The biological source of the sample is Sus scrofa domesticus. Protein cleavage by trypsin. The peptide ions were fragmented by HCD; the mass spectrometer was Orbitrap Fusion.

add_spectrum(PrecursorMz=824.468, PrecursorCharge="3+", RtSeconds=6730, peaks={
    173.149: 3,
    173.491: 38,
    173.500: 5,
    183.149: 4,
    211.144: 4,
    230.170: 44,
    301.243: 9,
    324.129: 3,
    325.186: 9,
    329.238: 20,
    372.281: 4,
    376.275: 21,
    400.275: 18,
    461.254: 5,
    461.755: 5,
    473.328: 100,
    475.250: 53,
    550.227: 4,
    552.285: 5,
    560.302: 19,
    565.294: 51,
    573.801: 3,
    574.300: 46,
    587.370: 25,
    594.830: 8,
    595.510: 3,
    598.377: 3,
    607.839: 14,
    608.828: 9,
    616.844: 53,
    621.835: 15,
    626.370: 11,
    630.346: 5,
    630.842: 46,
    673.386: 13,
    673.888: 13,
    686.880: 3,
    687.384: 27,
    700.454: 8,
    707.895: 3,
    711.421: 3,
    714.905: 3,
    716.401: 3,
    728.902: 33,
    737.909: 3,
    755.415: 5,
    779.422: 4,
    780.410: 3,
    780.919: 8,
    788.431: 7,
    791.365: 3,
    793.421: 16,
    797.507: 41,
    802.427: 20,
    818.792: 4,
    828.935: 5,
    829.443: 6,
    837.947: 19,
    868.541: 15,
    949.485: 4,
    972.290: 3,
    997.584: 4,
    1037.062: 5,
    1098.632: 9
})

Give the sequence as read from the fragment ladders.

The 3+ precursor at m/z 824.468 corresponds to a neutral mass of 2470.382 Da.

Starting from water plus a proton (19.018), the y series reads from the C-terminus:
y1 376.275: +357.257 = K(+229.16)
y2 473.328: +97.053 = P
y3 587.370: +114.042 = N
y4 700.454: +113.084 = L/I
y5 797.507: +97.053 = P
y6 868.541: +71.034 = A
y7 997.584: +129.043 = E
y8 1098.632: +101.048 = T
From the final y ion to the whole peptide (MH+): 1372.76 = a stretch of undetermined residues

b series, read from the N-terminus, beginning at a proton (1.007):
b1 329.238: +328.231 = V with the terminal +229.16
b2 400.275: +71.037 = A
b4 626.370: +226.095 = a gap (could be E + P, in either order)
b5 755.415: +129.045 = E
b6 949.485: +194.070 = H(+57.02)

Given the precursor mass, the b ion at 949.485 and the y ion at 1098.632 break bonds that are 424.28 apart: a stretch of undetermined residues

What the steps support is (tmt)-VA(226.095 Da)EH(cam)(424.28 Da)TEAPLNPK(tmt); they leave the rest open. L stands for leucine or isoleucine, which have the same mass.

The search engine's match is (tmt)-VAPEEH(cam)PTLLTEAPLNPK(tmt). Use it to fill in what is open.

- PE: calculated 226.095, observed 226.095
- PTLL: calculated 424.269, observed 424.28
The whole peptide comes to 2470.384 Da, against 2470.382 measured.

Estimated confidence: good
Identified fragments:
| m/z | ion |
|---|---|
| 473.328 | y2 |
| 475.250 | b6++ |
| 565.294 | b8-H2O++ |
| 574.300 | b8++ |
| 630.842 | b9++ |
| 230.170 | tag ion |
| 797.507 | y5 |
| 728.902 | b11-H2O++ |
| 687.384 | b10++ |
| 587.370 | y3 |
| 376.275 | y1 |
| 802.427 | b12++ |
| 329.238 | b1 |
| 837.947 | b13++ |
| 400.275 | b2 |
| 793.421 | b12-H2O++ |
| 868.541 | y6 |
| 621.835 | b9-H2O++ |
| 626.370 | b4 |
| 325.186 | int. PLN |
| 301.243 | a1 |
| 1098.632 | y8 |
| 700.454 | y4 |
| 829.443 | b13-H2O++ 13C |
| 828.935 | b13-H2O++ |
| 755.415 | b5 |
| 818.792 | precursor-NH3+++ |
| 550.227 | int. PEEH(cam) |
| 183.149 | int. PL-CO |
| 211.144 | int. PL |
| 949.485 | b6 |
| 372.281 | a2 |
| 997.584 | y7 |
| 598.377 | a4 |
| 324.129 | int. EH(cam) |
| 737.909 | b11++ |